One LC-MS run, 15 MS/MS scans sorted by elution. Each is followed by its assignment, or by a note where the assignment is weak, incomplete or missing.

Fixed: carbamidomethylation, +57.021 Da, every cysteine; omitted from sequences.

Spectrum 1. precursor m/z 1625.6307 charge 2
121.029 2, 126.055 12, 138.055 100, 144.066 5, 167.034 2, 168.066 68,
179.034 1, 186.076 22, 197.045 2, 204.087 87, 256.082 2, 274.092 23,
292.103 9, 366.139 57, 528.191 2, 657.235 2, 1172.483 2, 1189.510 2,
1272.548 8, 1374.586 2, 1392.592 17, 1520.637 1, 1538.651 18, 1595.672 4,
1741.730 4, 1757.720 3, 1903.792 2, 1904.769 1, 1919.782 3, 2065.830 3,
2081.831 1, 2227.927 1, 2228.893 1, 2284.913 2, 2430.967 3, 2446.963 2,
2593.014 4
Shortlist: none found
Precursor neutral mass: 3249.247 Da

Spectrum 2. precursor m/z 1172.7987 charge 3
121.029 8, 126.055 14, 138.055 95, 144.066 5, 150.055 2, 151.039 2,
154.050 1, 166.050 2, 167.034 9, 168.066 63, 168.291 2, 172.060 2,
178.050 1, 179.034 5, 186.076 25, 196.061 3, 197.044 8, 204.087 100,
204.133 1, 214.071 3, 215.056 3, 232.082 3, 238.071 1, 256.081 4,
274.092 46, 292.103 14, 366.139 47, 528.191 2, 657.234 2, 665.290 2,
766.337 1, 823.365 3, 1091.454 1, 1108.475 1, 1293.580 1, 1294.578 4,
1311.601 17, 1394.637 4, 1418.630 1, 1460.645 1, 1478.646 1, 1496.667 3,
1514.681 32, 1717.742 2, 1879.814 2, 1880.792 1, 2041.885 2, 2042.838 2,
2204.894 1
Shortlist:
#1 FLNN(+2204.77)GTCTAEGK	90%
Molecular formula: C138H222N22O81S
Precursor neutral mass: 3515.374 Da
Marked peaks:
  204.133 y2
  665.290 y6
  766.337 y7
  823.365 y8
  1108.475 b10
  1091.454 b10-NH3
  138.055 HexNAc fragment
  144.066 HexNAc fragment
  168.066 HexNAc-2H2O
  186.076 HexNAc-H2O
  204.087 HexNAc
  274.092 NeuAc-H2O
  292.103 NeuAc
  366.139 HexHexNAc
  528.191 Hex2HexNAc
  657.234 HexHexNAcNeuAc
  1311.601 Y0
  1514.681 Y1
  1717.742 Y2
  1879.814 Y3
  2041.885 Y4

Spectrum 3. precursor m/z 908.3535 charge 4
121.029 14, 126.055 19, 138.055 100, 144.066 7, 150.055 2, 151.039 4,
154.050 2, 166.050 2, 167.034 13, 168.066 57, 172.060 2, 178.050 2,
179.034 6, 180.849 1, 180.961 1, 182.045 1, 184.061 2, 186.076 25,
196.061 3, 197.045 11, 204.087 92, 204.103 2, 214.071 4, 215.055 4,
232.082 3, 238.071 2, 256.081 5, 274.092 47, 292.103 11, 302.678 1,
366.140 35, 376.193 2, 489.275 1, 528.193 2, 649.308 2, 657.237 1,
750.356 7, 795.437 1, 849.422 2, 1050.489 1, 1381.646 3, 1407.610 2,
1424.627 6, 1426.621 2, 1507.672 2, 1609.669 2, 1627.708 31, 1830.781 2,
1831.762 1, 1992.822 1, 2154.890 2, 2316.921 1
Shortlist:
#1 MDGASN(+2204.77)VTCINSR with an M+1 precursor	90%
Molecular formula: C138H229N25O83S2
Precursor neutral mass: 3629.385 Da (M+1 peak)
Marked peaks:
  376.193 y3
  489.275 y4
  649.308 y5
  750.356 y6
  849.422 y7
  1050.489 y9
  138.055 HexNAc fragment
  144.066 HexNAc fragment
  168.066 HexNAc-2H2O
  186.076 HexNAc-H2O
  204.087 HexNAc
  274.092 NeuAc-H2O
  292.103 NeuAc
  366.140 HexHexNAc
  528.193 Hex2HexNAc
  657.237 HexHexNAcNeuAc
  1424.627 Y0
  1627.708 Y1
  1830.781 Y2
  1992.822 Y3
  2154.890 Y4
  2316.921 Y5

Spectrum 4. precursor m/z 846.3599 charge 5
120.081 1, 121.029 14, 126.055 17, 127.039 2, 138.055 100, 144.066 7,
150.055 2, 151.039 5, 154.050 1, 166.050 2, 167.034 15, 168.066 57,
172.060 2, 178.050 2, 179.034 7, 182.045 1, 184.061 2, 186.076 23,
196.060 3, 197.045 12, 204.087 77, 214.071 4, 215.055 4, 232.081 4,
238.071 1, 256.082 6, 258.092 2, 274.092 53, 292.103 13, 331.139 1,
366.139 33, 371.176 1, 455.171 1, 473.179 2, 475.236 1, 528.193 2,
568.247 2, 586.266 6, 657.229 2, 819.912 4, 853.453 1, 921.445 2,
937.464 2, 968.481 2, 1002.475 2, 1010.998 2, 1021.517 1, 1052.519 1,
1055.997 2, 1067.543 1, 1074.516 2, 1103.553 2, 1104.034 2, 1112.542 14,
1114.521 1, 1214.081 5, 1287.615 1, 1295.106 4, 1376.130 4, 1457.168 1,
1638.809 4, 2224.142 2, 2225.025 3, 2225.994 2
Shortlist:
#1 IPCSQPPQIEHGTIN(+2204.77)SSR with an M+2 precursor	90%
Molecular formula: C168H273N33O90S
Precursor neutral mass: 4226.763 Da (M+2 peak)
Marked peaks:
  371.176 b3
  586.266 b5
  1021.517 b9
  1287.615 b11
  568.247 b5-H2O
  138.055 HexNAc fragment
  144.066 HexNAc fragment
  168.066 HexNAc-2H2O
  186.076 HexNAc-H2O
  204.087 HexNAc
  274.092 NeuAc-H2O
  292.103 NeuAc
  366.139 HexHexNAc
  528.193 Hex2HexNAc
  657.229 HexHexNAcNeuAc
  1010.998 Y0^2
  1112.542 Y1^2
  1214.081 Y2^2
  1295.106 Y3^2
  1376.130 Y4^2
  1457.168 Y5^2
  258.092 int. PC
  473.179 int. PCSQ

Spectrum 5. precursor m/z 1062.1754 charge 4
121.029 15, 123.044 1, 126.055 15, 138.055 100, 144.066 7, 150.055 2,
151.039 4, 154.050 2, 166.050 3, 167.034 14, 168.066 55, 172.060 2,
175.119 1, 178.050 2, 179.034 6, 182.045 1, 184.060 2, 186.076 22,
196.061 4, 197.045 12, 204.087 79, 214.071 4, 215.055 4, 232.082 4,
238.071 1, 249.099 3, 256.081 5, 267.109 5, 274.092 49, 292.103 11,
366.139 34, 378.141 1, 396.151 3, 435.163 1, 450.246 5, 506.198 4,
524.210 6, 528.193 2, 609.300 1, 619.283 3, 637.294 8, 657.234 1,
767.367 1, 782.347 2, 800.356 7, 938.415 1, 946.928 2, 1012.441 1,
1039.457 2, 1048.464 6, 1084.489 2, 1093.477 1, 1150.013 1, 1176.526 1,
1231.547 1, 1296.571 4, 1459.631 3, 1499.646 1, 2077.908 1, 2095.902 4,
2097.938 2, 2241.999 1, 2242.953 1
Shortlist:
#1 EHEGAIYPDN(+2350.83)TTDFQR with an M+2 precursor	90%
Molecular formula: C171H263N29O95
Precursor neutral mass: 4244.672 Da (M+2 peak)
Marked peaks:
  175.119 y1
  450.246 y3
  767.367 y6
  267.109 b2
  396.151 b3
  524.210 b5
  637.294 b6
  800.356 b7
  1012.441 b9
  249.099 b2-H2O
  378.141 b3-H2O
  435.163 b4-H2O
  506.198 b5-H2O
  619.283 b6-H2O
  782.347 b7-H2O
  609.300 a6
  138.055 HexNAc fragment
  144.066 HexNAc fragment
  168.066 HexNAc-2H2O
  186.076 HexNAc-H2O
  204.087 HexNAc
  274.092 NeuAc-H2O
  292.103 NeuAc
  366.139 HexHexNAc
  528.193 Hex2HexNAc
  657.234 HexHexNAcNeuAc
  946.928 Y0^2
  1048.464 Y1^2
  1150.013 Y2^2
  2095.902 Y1

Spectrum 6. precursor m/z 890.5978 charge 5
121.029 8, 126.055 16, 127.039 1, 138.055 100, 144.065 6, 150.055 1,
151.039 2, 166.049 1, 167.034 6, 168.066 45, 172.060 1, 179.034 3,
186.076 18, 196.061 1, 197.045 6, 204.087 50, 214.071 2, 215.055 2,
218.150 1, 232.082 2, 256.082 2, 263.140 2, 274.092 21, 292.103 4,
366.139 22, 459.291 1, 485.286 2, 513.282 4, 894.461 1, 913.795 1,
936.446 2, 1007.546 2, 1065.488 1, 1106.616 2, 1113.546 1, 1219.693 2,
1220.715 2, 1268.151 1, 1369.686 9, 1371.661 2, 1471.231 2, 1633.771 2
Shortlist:
#1 VYIHPFHLVIHN(+1913.68)ESTCEQLAK	90%
Molecular formula: C188H294N36O85S
Precursor neutral mass: 4447.953 Da
Marked peaks:
  218.150 y2
  459.291 y4
  936.446 y8
  1065.488 y9
  263.140 b2
  513.282 b4
  894.461 b7
  1007.546 b8
  1106.616 b9
  1219.693 b10
  485.286 a4
  138.055 HexNAc fragment
  144.065 HexNAc fragment
  168.066 HexNAc-2H2O
  186.076 HexNAc-H2O
  204.087 HexNAc
  274.092 NeuAc-H2O
  292.103 NeuAc
  366.139 HexHexNAc
  1268.151 Y0^2
  1369.686 Y1^2
  1471.231 Y2^2

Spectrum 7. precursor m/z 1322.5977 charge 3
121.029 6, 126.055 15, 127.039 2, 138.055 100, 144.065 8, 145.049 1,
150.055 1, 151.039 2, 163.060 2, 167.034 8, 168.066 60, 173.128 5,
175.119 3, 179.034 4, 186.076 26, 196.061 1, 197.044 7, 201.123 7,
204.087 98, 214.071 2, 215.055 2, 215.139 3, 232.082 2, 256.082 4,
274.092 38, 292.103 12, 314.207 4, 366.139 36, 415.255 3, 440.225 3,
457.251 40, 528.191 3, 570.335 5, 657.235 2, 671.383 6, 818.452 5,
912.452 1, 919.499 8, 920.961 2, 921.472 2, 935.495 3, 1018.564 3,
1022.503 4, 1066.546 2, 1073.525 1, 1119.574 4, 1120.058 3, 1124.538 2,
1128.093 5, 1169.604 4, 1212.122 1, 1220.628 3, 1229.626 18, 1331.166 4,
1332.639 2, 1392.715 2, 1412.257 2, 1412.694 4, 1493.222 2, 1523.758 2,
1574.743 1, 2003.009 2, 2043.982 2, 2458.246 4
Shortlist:
#1 TVLTPATNHMGN(+1710.60)VTFTIPANR	90%
Molecular formula: C163H265N33O78S
Precursor neutral mass: 3964.771 Da
Marked peaks:
  175.119 y1
  457.251 y4
  570.335 y5
  671.383 y6
  818.452 y7
  919.499 y8
  1018.564 y9
  920.961 y17^2
  201.123 b2
  314.207 b3
  415.255 b4
  935.495 b9
  440.225 y4-NH3
  912.452 y17-NH3^2
  173.128 a2
  138.055 HexNAc fragment
  144.065 HexNAc fragment
  168.066 HexNAc-2H2O
  186.076 HexNAc-H2O
  204.087 HexNAc
  274.092 NeuAc-H2O
  292.103 NeuAc
  366.139 HexHexNAc
  528.191 Hex2HexNAc
  657.235 HexHexNAcNeuAc
  1128.093 Y0^2
  1229.626 Y1^2
  1331.166 Y2^2
  1493.222 Y4^2
  2458.246 Y1
  215.139 int. LT

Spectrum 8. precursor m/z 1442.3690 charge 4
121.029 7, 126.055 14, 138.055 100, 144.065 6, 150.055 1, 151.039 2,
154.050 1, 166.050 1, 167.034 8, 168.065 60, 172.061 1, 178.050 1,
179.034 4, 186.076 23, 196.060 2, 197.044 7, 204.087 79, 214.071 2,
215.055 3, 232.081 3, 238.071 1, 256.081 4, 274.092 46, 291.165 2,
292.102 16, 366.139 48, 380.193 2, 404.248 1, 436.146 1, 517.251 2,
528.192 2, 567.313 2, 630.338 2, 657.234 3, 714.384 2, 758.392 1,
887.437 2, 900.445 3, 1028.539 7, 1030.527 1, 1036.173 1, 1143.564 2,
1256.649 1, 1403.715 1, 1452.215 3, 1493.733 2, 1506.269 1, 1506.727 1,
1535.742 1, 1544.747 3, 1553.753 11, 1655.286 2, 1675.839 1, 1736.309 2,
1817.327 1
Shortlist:
#1 ELHHLQEQN(+2861.00)VSNAFLDKGEFYIGSK with an M+2 precursor	90%
Molecular formula: C239H371N43O120
Precursor neutral mass: 5765.447 Da (M+2 peak)
Marked peaks:
  291.165 y3
  404.248 y4
  567.313 y5
  714.384 y6
  900.445 y8
  1028.539 y9
  1143.564 y10
  1256.649 y11
  1403.715 y12
  1675.839 y15
  380.193 b3
  517.251 b4
  630.338 b5
  758.392 b6
  887.437 b7
  138.055 HexNAc fragment
  144.065 HexNAc fragment
  168.065 HexNAc-2H2O
  186.076 HexNAc-H2O
  204.087 HexNAc
  274.092 NeuAc-H2O
  292.102 NeuAc
  366.139 HexHexNAc
  528.192 Hex2HexNAc
  657.234 HexHexNAcNeuAc
  1036.173 Y1^3
  1452.215 Y0^2
  1553.753 Y1^2
  1655.286 Y2^2
  1736.309 Y3^2
  1817.327 Y4^2

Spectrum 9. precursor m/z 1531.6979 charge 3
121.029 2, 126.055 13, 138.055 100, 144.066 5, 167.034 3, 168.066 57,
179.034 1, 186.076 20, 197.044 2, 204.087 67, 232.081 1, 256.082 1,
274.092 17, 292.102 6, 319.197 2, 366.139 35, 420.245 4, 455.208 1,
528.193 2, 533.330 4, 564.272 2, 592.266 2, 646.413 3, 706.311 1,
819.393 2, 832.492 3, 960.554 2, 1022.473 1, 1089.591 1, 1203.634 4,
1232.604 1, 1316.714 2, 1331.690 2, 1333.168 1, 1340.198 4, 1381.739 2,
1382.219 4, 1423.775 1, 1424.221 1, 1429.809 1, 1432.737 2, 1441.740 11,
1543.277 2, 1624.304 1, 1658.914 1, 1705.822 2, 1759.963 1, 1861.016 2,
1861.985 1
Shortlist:
#1 MVSHHN(+1913.68)LTTGATLINEQWLLTTAK	90%
Molecular formula: C191H310N38O89S
Precursor neutral mass: 4592.072 Da
Marked peaks:
  319.197 y3
  420.245 y4
  533.330 y5
  646.413 y6
  832.492 y7
  960.554 y8
  1089.591 y9
  1203.634 y10
  1316.714 y11
  1429.809 y12
  1658.914 y15
  1759.963 y16
  1861.016 y17
  455.208 b4
  592.266 b5
  706.311 b6
  819.393 b7
  564.272 a5
  138.055 HexNAc fragment
  144.066 HexNAc fragment
  168.066 HexNAc-2H2O
  186.076 HexNAc-H2O
  204.087 HexNAc
  274.092 NeuAc-H2O
  292.102 NeuAc
  366.139 HexHexNAc
  528.193 Hex2HexNAc
  1340.198 Y0^2
  1441.740 Y1^2
  1543.277 Y2^2
  1624.304 Y3^2

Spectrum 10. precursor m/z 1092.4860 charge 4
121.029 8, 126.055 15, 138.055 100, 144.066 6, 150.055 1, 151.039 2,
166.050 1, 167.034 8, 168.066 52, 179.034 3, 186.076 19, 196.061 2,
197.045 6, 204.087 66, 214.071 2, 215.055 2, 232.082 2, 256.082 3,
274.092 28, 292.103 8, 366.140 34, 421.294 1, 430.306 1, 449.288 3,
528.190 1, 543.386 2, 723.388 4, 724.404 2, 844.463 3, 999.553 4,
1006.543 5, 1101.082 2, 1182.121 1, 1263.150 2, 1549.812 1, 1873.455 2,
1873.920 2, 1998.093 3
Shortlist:
#1 VVLHPN(+2569.90)YSQVDIGLIK with an M+2 precursor	90%
Molecular formula: C181H294N28O94
Precursor neutral mass: 4365.915 Da (M+2 peak)
Marked peaks:
  430.306 y4
  543.386 y5
  449.288 b4
  421.294 a4
  138.055 HexNAc fragment
  144.066 HexNAc fragment
  168.066 HexNAc-2H2O
  186.076 HexNAc-H2O
  204.087 HexNAc
  274.092 NeuAc-H2O
  292.103 NeuAc
  366.140 HexHexNAc
  528.190 Hex2HexNAc
  999.553 Y1^2
  1101.082 Y2^2
  1182.121 Y3^2
  1263.150 Y4^2
  1998.093 Y1

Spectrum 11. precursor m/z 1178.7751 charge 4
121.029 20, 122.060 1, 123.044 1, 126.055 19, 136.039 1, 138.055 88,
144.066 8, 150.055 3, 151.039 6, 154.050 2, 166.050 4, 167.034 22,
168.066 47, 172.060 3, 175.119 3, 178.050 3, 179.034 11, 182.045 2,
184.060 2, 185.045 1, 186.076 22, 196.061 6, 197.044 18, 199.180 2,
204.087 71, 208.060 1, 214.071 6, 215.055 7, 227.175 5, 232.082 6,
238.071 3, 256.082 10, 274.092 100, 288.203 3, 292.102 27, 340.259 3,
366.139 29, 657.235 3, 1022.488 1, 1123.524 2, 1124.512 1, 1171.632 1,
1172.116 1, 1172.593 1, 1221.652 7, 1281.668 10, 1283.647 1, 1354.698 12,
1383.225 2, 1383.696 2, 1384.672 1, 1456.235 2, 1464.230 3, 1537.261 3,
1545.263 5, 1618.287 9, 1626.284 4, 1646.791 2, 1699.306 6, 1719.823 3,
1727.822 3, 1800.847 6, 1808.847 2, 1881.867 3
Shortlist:
#1 ILILPSVTRN(+2350.83)ETGPYQCEIR with an M+2 precursor	90%
Molecular formula: C193H317N35O97S
Precursor neutral mass: 4711.071 Da (M+2 peak)
Marked peaks:
  175.119 y1
  288.203 y2
  1123.524 y9
  227.175 b2
  340.259 b3
  199.180 a2
  138.055 HexNAc fragment
  144.066 HexNAc fragment
  168.066 HexNAc-2H2O
  186.076 HexNAc-H2O
  204.087 HexNAc
  274.092 NeuAc-H2O
  292.102 NeuAc
  366.139 HexHexNAc
  657.235 HexHexNAcNeuAc
  1281.668 Y1^2
  1354.698 Y1+Fuc^2
  1456.235 Y2+Fuc^2
  1464.230 Y3^2
  1545.263 Y4^2
  1626.284 Y5^2

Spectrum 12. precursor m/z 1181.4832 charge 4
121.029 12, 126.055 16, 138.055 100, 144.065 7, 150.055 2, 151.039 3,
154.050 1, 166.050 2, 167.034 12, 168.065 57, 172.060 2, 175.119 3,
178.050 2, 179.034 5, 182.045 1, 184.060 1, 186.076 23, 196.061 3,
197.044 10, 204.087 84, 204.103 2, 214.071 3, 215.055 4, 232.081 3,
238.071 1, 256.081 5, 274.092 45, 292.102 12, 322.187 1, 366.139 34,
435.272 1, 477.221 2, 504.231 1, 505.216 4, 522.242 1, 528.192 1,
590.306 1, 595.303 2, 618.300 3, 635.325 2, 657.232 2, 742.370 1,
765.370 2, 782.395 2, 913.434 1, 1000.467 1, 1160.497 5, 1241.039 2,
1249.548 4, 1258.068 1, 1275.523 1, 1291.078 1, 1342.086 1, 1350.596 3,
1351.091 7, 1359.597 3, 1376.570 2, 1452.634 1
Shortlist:
#1 QQQHLFGSNVTDCSGNFCLFR, glycosylated (about 2206 Da of glycan, composition uncertain), taking the precursor as the M+2 isotope peak	90%
Precursor neutral mass: 4721.904 Da
Marked peaks:
  175.119 y1
  322.187 y2
  435.272 y3
  595.303 y4
  742.370 y5
  913.434 y7
  1000.467 y8
  1160.497 y9
  1275.523 y10
  1376.570 y11
  522.242 b4
  635.325 b5
  782.395 b6
  504.231 b4-H2O
  505.216 b4-NH3
  618.300 b5-NH3
  765.370 b6-NH3
  138.055 HexNAc fragment
  144.065 HexNAc fragment
  168.065 HexNAc-2H2O
  186.076 HexNAc-H2O
  204.087 HexNAc
  274.092 NeuAc-H2O
  292.102 NeuAc
  366.139 HexHexNAc
  528.192 Hex2HexNAc
  657.232 HexHexNAcNeuAc
  1258.068 Y0^2
  1359.597 Y1^2

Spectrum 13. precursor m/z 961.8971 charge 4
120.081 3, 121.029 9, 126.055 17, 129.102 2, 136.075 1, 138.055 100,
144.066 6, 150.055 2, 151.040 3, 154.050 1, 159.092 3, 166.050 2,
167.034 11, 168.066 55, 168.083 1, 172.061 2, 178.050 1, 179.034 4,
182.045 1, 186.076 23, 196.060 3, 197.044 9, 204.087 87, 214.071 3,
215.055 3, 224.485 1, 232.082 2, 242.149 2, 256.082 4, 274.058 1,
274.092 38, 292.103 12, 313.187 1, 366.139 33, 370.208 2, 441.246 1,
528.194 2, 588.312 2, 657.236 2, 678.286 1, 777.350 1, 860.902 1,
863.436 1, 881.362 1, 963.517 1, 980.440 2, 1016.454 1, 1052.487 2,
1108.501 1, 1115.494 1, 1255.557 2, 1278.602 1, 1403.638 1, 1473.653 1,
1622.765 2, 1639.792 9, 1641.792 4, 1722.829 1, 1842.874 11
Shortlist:
#1 AGLQAFFQVQECN(+2204.77)K	90%
Molecular formula: C156H246N26O83S
Precursor neutral mass: 3843.559 Da
Marked peaks:
  678.286 y5
  777.350 y6
  1052.487 y8
  242.149 b3
  370.208 b4
  441.246 b5
  588.312 b6
  863.436 b8
  129.102 y1-H2O
  138.055 HexNAc fragment
  144.066 HexNAc fragment
  168.066 HexNAc-2H2O
  186.076 HexNAc-H2O
  204.087 HexNAc
  274.092 NeuAc-H2O
  292.103 NeuAc
  366.139 HexHexNAc
  528.194 Hex2HexNAc
  657.236 HexHexNAcNeuAc
  1639.792 Y0
  1842.874 Y1
  313.187 int. LQA
  120.081 imm. F

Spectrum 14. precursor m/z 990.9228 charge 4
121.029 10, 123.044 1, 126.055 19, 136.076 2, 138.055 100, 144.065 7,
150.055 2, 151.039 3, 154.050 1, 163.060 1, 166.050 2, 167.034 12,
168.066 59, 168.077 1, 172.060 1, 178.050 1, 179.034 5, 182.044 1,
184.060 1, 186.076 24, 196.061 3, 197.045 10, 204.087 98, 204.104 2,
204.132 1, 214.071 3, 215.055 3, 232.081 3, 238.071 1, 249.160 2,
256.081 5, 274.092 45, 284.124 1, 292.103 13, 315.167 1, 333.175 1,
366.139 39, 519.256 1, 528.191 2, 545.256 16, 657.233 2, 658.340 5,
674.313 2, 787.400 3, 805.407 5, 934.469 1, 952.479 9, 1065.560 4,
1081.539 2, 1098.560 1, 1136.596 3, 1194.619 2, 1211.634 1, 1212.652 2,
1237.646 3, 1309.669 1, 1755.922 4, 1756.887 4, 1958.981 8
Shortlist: unknown
Precursor neutral mass: 3959.662 Da

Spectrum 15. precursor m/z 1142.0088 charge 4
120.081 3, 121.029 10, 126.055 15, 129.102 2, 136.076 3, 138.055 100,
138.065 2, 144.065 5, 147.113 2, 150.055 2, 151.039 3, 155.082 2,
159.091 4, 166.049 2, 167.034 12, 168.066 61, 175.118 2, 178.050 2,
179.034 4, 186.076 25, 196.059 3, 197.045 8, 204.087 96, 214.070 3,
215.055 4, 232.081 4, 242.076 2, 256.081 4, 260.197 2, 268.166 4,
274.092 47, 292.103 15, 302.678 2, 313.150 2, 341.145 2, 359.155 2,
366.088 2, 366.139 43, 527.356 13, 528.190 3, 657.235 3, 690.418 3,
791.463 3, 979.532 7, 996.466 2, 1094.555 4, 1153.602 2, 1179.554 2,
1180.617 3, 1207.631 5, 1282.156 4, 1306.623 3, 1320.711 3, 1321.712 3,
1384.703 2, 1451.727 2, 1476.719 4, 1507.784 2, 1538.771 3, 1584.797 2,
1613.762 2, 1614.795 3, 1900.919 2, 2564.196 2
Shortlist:
#1 KAFITN(+2204.77)FSMIIDGMTYPGIIK	90%
Molecular formula: C194H310N30O90S2
Precursor neutral mass: 4564.006 Da
Marked peaks:
  147.113 y1
  260.197 y2
  527.356 y5
  690.418 y6
  791.463 y7
  979.532 y9
  1094.555 y10
  1207.631 y11
  1320.711 y12
  1538.771 y14
  1900.919 y17
  1153.602 b10
  129.102 y1-H2O
  138.055 HexNAc fragment
  144.065 HexNAc fragment
  168.066 HexNAc-2H2O
  186.076 HexNAc-H2O
  204.087 HexNAc
  274.092 NeuAc-H2O
  292.103 NeuAc
  366.139 HexHexNAc
  528.190 Hex2HexNAc
  657.235 HexHexNAcNeuAc
  1180.617 Y0^2
  1282.156 Y1^2
  155.082 int. PG
  268.166 int. PGI
  120.081 imm. F
  136.076 imm. Y
  1321.712 y12 M+1

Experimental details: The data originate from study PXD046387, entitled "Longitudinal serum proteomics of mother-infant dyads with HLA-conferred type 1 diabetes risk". The sample originates from Homo sapiens. Experimental condition: material: serum; clinical group: HLA-conferred type 1 diabetes risk; time: time of delivery. The sample was digested using trypsin. Note that the data were acquired on Q Exactive HF with HCD fragmentation.